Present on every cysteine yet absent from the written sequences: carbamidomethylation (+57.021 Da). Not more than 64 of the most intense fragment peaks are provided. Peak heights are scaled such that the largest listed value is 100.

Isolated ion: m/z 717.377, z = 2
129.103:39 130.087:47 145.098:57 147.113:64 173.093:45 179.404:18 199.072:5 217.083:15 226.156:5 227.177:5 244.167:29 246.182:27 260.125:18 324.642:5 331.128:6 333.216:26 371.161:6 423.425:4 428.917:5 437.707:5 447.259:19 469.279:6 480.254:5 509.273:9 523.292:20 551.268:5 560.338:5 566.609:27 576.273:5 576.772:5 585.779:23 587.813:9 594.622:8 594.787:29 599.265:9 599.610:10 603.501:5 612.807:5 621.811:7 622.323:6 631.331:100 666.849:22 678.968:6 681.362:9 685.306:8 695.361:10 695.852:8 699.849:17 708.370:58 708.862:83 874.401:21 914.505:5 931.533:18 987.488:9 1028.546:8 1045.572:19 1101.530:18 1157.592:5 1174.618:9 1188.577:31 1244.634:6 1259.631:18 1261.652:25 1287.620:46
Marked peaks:
  147.113 y1 +K
  246.182 y2 +V
  333.216 y3 +S
  447.259 y4 +N
  560.338 y5 +I
  931.533 y8 +SQR
  1045.572 y9 +N
  523.292 y9(2+)
  1174.618 y10 +E
  587.813 y10(2+)
  1261.652 y11 +S
  631.331 y11(2+)
  666.849 y12(2+) +A
  173.093 b2 +TA
  260.125 b3 +S
  874.401 b8
  437.707 b8(2+)
  987.488 b9 +I
  1101.530 b10 +N
  551.268 b10(2+)
  1188.577 b11 +S
  594.787 b11(2+)
  1287.620 b12 +V
  129.103 y1-18
  130.087 y1-17
  914.505 y8-17
  1028.546 y9-17
  1157.592 y10-17
  1244.634 y11-17
  622.323 y11-18(2+)
  371.161 b4-18
  585.779 b11-18(2+)
  145.098 a2
  1259.631 a12
  708.370 prec-18(2+)
  708.862 prec-17(2+)
  199.072 int. SE-18
  217.083 int. SE
  331.128 int. SEN
Plausible peptides:
* TASENSQRINSVK | 99%
PTMs: none
Elemental formula: C57H100N20O23
Calculated monoisotopic mass: 1432.7270 Da
Taxon: Homo sapiens
Precursor neutral mass: 1432.739 Da
Order not fixed by the main ion series: S6-R8

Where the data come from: The specimen is from Homo sapiens. The sample: method: Q Exactive, LC-MS/MS. The proteins were cleaved with trypsin. Ions fragmented via HCD.